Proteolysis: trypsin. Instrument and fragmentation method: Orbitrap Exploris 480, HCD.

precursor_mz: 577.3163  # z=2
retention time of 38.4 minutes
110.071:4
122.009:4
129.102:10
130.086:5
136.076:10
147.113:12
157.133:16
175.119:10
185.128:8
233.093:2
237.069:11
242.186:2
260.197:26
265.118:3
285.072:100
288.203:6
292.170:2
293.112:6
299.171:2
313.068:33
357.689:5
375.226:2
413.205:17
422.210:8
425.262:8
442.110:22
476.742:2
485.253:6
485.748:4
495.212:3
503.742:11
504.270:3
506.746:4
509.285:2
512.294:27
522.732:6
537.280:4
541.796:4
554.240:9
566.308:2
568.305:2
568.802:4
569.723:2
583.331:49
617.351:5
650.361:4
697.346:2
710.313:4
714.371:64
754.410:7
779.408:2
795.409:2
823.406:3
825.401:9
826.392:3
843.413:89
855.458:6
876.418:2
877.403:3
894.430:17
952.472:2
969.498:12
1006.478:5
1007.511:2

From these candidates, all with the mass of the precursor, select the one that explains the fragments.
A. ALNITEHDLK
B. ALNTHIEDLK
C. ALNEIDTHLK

B. Matched fragment ions of the b and y series: 13 for A, 17 for B and 11 for C.

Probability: 0.99
Peaks accounted for: 147.113 (y1) | 260.197 (y2) | 375.226 (y3) | 504.270 (y4) | 617.351 (y5) | 754.410 (y6) | 855.458 (y7) | 969.498 (y8) | 485.253 (y8 2+) | 541.796 (y9 2+) | 185.128 (b2) | 299.171 (b3) | 537.280 (b5) | 650.361 (b6) | 779.408 (b7) | 894.430 (b8) | 1007.511 (b9) | 129.102 (y1-H2O) | 130.086 (y1-NH3) | 242.186 (y2-H2O) | 952.472 (y8-NH3) | 476.742 (y8-NH3 2+) | 876.418 (b8-H2O) | 877.403 (b8-NH3) | 157.133 (a2) | 509.285 (a5) | 568.305 (precursor-H2O 2+) | 568.802 (precursor-NH3 2+) | 110.071 (imm H)
Apparently also in the isolation window: C(mmts)YEMASHLR/2 at m/z 578.24, with 175.119 (y1) | 288.203 (y2) | 313.068 (b2) | 425.262 (y3) | 442.110 (b3) | 512.294 (y4) | 583.331 (y5) | 714.371 (y6) | 843.413 (y7) | 1006.478 (y8)